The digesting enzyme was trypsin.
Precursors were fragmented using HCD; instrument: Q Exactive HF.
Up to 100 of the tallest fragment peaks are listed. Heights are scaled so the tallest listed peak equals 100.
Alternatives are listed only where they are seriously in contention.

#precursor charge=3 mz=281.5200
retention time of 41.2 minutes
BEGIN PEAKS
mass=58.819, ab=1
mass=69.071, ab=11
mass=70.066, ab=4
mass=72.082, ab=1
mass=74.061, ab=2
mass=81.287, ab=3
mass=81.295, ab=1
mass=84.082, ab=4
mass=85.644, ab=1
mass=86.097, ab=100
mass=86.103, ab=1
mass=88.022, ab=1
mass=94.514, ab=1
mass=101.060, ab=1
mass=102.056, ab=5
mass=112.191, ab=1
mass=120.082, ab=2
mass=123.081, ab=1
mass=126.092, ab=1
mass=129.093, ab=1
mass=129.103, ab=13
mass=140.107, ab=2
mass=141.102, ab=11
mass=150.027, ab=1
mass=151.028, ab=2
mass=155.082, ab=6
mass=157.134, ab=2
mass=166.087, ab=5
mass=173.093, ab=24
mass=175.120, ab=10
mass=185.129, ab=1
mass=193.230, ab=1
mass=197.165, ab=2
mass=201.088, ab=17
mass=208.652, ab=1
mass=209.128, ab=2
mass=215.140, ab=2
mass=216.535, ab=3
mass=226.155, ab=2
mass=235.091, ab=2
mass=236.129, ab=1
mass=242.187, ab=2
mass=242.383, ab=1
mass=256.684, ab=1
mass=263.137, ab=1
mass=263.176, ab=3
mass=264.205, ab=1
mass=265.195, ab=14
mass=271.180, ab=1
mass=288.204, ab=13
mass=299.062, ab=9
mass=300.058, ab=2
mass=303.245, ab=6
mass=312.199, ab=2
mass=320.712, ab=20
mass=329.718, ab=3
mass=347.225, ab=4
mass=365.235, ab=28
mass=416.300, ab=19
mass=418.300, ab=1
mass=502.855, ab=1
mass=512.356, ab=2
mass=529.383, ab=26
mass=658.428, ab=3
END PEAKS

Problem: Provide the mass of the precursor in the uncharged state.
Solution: 841.538 Da, from (m/z − 1.00728) × 3.

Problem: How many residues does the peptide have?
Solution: 7 amino acid residues.

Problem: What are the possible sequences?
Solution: IAELKLR
Probability: 99%

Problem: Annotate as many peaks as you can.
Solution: immonium L/I (86.097), y6^2+ (365.235), y4 (529.383), internal-AE-28 (173.093), y5-18^2+ (320.712), y3 (416.300), internal-AE (201.088), y4^2+ (265.195), y2 (288.204), y1 (175.120), immonium E (102.056), immonium K-17 (84.082), y5 (658.428), y5^2+ (329.718), internal-LK (242.187), a2 (157.134), y4-17 (512.356), y2-17 (271.180), b2 (185.129), y3^2+ (208.652), y4-17^2+ (256.684)

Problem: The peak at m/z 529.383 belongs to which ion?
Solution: What appears at m/z 529.383 is y4, namely the last 4 residues (LKLR), charge 1+.